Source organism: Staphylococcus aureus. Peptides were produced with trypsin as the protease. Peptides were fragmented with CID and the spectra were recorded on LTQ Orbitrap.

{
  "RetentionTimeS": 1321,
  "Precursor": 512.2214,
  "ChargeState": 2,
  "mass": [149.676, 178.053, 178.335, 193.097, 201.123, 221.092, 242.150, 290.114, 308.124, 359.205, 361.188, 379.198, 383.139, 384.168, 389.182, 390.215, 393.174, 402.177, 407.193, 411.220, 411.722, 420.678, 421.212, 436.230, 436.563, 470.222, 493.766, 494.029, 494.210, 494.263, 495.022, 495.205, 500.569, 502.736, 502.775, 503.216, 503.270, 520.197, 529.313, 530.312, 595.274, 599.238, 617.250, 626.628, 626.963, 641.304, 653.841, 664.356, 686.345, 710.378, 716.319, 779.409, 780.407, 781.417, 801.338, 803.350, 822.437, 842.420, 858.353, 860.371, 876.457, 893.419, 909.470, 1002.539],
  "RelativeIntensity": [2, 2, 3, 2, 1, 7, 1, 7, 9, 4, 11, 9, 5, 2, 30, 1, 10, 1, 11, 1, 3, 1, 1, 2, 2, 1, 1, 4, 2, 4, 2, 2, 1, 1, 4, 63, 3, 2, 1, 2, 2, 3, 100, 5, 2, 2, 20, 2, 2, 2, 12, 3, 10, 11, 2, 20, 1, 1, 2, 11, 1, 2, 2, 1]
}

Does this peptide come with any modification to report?
Yes. Modification(s): carbamidomethylation on C7.

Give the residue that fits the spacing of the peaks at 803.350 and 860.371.
Observed difference: 57.021. Matching residue: glycine (G). Residue mass: 57.021.

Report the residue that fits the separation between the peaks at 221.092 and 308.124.
The gap is 87.032, which matches serine (S), residue mass 87.032.

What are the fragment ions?
193.097,a2+
221.092,b2+
290.114,b3-H2O+
308.124,b3+
379.198,a4+
383.139,y3+
389.182,b4-H2O+
393.174,y7-H2O++
402.177,y7++
407.193,b4+
420.678,b8-H2O++
503.216,precursor-H2O++
520.197,y4+
617.250,y5+
641.304,b6+
716.319,y6+
801.338,b7+
803.350,y7+
858.353,b8+
860.371,y8+

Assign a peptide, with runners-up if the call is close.
YGSVPHC(cam)GF (prob. 0.99)